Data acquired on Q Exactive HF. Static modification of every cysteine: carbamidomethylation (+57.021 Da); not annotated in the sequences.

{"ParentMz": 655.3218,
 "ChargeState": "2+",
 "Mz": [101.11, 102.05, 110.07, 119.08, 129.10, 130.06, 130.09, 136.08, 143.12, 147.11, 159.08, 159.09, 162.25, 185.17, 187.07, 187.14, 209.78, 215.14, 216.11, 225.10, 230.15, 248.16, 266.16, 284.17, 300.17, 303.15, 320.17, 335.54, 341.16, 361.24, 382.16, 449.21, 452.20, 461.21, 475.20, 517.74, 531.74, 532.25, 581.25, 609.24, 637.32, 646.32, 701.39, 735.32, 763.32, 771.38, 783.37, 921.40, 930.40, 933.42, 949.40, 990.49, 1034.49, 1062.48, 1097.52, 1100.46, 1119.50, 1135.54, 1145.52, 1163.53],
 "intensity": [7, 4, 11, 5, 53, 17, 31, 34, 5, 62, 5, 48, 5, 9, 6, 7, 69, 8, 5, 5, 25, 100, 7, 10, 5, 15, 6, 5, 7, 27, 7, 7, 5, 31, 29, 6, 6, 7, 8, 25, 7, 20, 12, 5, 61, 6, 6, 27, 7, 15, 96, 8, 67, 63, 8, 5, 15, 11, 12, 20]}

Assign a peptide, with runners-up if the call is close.
YRECPGWLTK 99%

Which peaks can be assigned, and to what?
101.11 immonium K
102.05 immonium E
129.10 y1-18
130.09 y1-17
136.08 immonium Y
147.11 y1
159.09 immonium W
187.14 LT-28 internal
215.14 LT internal
230.15 y2-18
248.16 y2
300.17 WL internal
303.15 b2-17
320.17 b2
341.16 PGW internal
361.24 y3
382.16 b6(2+)
449.21 b3
475.20 b7(2+)
531.74 b8(2+)
581.25 a4
609.24 b4
646.32 parent-18(2+)
701.39 y6
735.32 a6
763.32 b6
921.40 a7
949.40 b7
990.49 y8
1034.49 a8
1062.48 b8
1135.54 a9
1145.52 b9-18
1163.53 b9